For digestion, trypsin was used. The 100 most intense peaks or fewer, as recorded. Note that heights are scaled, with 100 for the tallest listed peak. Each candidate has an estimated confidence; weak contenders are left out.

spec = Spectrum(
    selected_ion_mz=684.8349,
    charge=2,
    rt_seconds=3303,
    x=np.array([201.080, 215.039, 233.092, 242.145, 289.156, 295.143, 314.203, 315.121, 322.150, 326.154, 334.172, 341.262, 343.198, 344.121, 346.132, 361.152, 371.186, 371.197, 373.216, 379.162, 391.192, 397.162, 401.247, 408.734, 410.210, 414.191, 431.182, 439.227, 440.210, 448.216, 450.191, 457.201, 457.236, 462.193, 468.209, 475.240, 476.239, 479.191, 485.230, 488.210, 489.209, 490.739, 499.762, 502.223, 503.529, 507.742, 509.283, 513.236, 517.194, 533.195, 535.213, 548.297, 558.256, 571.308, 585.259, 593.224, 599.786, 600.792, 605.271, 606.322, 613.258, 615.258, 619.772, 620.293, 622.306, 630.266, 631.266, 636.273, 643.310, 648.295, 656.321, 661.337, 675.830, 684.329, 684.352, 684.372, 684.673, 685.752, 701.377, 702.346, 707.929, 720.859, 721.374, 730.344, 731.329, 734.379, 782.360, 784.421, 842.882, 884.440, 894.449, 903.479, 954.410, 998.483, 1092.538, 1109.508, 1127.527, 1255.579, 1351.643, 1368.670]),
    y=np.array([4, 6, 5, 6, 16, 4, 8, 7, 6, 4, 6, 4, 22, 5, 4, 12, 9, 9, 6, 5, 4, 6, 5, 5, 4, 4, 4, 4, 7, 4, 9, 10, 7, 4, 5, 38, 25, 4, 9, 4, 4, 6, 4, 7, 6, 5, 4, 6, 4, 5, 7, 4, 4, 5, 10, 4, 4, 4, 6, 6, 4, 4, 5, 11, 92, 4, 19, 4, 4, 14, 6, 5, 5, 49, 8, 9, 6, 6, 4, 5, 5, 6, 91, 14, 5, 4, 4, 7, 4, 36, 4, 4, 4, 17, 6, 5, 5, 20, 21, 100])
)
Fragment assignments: 289.156 = y3 +GGR, 475.240 = y4 +W, 622.306 = y5 +F, 721.374 = y6 +V, 884.440 = y7 +Y, 998.483 = y8 +N, 1127.527 = y9 +E, 599.786 = y10 2+ +A, 1255.579 = y11 +G, 242.145 = b3 +LGA, 371.197 = b4 +E, 485.230 = b5 +N, 648.295 = b6 +Y, 894.449 = b8 +VF, 605.271 = y5-NH3, 1109.508 = y9-H2O, 619.772 = y11-NH3 2+, 468.209 = b5-NH3, 631.266 = b6-NH3, 730.344 = b7-NH3, 343.198 = a4, 457.236 = a5, 675.830 = p-H2O 2+, 1368.670 = p, 410.210 = internal YVF, 476.239 = y4 iso1
Peptide call: LGAENYVFWGGR
Probability correct: 0.99
Molecular formula: C64H89N17O17; Error: -5.1 ppm; Explained intensity: 56%; Backbone bonds with an ion: 9 of 11; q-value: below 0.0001; Neutral mass: 1367.655 Da